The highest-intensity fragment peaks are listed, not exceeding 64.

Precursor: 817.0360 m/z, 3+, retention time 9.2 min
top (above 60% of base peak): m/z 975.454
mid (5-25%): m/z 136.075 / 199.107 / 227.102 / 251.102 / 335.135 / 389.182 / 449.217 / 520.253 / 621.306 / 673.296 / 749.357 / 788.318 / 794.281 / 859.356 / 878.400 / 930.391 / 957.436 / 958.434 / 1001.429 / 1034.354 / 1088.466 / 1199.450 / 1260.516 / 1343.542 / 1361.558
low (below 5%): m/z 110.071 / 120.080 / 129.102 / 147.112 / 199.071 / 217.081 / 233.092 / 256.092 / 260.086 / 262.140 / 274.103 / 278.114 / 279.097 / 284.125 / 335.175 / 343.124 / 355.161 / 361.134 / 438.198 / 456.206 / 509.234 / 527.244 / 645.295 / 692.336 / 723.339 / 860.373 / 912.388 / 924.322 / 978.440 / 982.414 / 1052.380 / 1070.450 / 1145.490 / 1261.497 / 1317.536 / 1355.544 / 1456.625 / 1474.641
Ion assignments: 147.112 = y1 +K, 335.175 = y3 +GM, 449.217 = y4 +N, 520.253 = y5 +A, 621.306 = y6 +T, 692.336 = y7 +A, 749.357 = y8 +G, 878.400 = y9 +E, 975.454 = y10 +P, 957.436 = y20++, 279.097 = b2 +DY, 1088.466 = b11, 1145.490 = b12 +G, 1260.516 = b13 +D, 1361.558 = b14 +T, 1474.641 = b15 +L, 129.102 = y1-H2O, 958.434 = y10-NH3, 1070.450 = b11-H2O, 1343.542 = b14-H2O, 1456.625 = b15-H2O, 251.102 = a2, 199.071 = internal DT-H2O, 199.107 = internal PE-CO, 217.081 = internal DT, 227.102 = internal PE, 256.092 = internal GDT-H2O, 274.103 = internal GDT, 284.125 = internal PEG, 355.161 = internal PEGA, 456.206 = internal PEGAT, 527.244 = internal PEGATA, 110.071 = imm(H), 136.075 = imm(Y)
Rank 1: DYSGLH[Oxidation]DAAAAGDTLPEGATANGMK - 99%
Theoretical neutral mass: 2448.0863 Da | Bond coverage: 15 of 24 | Neutral mass: 2448.086 Da

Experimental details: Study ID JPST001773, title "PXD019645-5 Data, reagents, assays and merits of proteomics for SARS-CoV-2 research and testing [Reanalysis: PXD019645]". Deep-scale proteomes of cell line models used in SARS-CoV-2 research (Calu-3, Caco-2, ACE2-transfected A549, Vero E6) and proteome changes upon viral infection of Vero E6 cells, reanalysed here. Digestion: trypsin. These spectra were measured on Orbitrap Fusion Lumos.